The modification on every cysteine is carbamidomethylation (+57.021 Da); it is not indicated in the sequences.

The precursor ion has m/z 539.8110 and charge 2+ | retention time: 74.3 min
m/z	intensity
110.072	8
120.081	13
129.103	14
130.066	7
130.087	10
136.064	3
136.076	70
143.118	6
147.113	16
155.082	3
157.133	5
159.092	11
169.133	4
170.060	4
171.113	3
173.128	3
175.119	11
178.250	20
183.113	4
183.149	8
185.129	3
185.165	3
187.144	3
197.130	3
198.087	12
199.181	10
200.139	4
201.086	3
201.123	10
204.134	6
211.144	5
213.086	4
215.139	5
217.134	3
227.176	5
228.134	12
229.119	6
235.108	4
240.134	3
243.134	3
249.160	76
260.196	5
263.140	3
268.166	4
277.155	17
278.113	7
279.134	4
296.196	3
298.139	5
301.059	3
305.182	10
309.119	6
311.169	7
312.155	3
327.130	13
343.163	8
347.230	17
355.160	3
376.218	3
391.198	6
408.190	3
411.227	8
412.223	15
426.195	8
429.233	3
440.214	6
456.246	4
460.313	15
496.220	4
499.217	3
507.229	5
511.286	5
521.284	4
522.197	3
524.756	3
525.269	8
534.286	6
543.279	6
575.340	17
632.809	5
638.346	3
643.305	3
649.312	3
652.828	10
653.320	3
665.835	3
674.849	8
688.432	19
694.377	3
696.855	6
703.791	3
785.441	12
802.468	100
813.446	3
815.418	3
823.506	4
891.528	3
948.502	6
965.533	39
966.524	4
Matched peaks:
m/z 147.11: y1
m/z 260.20: y2
m/z 347.23: y3
m/z 460.31: y4
m/z 575.34: y5
m/z 688.43: y6
m/z 802.47: y7
m/z 965.53: y8
m/z 277.16: b2
m/z 391.20: b3
m/z 129.10: y1-H2O
m/z 130.09: y1-NH3
m/z 785.44: y7-NH3
m/z 948.50: y8-NH3
m/z 249.16: a2
m/z 173.13: int(LS-CO)
m/z 183.11: int(LS-H2O)
m/z 200.14: int(NL-CO)
m/z 201.12: int(LS)
m/z 228.13: int(NL)
m/z 229.12: int(LD)
m/z 278.11: int(YN)
m/z 343.16: int(NLD)
m/z 429.23: int(LDLS)
m/z 456.25: int(NLDL)
m/z 136.08: immonium Y
Peptide: LYNLDLSIK [0.99]
Molecular formula: C50H83N11O15
Monoisotopic mass: 1077.6070 Da
Error: +0.4 ppm
Matched intensity: 56%
Bond coverage: 8 of 8
Observed mass: 1077.607 Da
Peptide ends: one end was not made by the enzyme

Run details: This one is from Moorella thermoacetica ATCC 39073. Experimental condition: strain: ATCC 39073. The digestion used trypsin. Which instrument and fragmentation? Orbitrap Fusion Lumos and HCD.